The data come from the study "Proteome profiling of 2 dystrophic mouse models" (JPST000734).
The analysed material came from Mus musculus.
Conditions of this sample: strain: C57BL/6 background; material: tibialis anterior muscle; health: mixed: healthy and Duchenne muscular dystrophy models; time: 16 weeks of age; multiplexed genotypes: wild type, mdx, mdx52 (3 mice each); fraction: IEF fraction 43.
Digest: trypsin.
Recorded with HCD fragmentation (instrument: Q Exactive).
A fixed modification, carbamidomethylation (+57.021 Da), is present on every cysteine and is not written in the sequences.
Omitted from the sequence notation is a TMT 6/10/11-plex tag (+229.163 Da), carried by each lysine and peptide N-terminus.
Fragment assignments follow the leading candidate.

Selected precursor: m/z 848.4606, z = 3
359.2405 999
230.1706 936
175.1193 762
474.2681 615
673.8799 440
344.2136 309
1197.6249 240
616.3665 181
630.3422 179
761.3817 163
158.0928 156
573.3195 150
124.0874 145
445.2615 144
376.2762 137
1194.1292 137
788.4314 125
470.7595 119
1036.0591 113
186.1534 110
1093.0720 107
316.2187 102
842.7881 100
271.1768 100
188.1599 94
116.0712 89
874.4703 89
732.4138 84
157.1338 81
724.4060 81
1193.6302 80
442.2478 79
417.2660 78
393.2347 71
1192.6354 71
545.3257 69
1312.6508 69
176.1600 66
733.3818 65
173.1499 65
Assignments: 175.1193 -> y1, 359.2405 -> y3, 474.2681 -> y4, 1197.6249 -> y10, 1312.6508 -> y11, 344.2136 -> b1, 445.2615 -> b2, 573.3195 -> b3, 630.3422 -> b4, 761.3817 -> b5, 874.4703 -> b6, 616.3665 -> b7 2+, 673.8799 -> b8 2+, 724.4060 -> b9 2+, 788.4314 -> b10 2+, 1093.0720 -> b15 2+, 158.0928 -> y1-NH3, 271.1768 -> y2-NH3, 316.2187 -> a1, 417.2660 -> a2, 545.3257 -> a3, 842.7881 -> p-NH3 3+, 230.1706 -> tag ion
Plausible peptides: {"NTQGMLKDTQLH[Oxidation]LDDALR": 0.99}
Molecular formula: C102[13C]8H185N29[15N]2O35S | Calculated mass: 2542.3579 Da | Mass error: +0.8 ppm | Bond coverage: 13 of 17 | Organism: Mus musculus | Observed mass: 2542.360 Da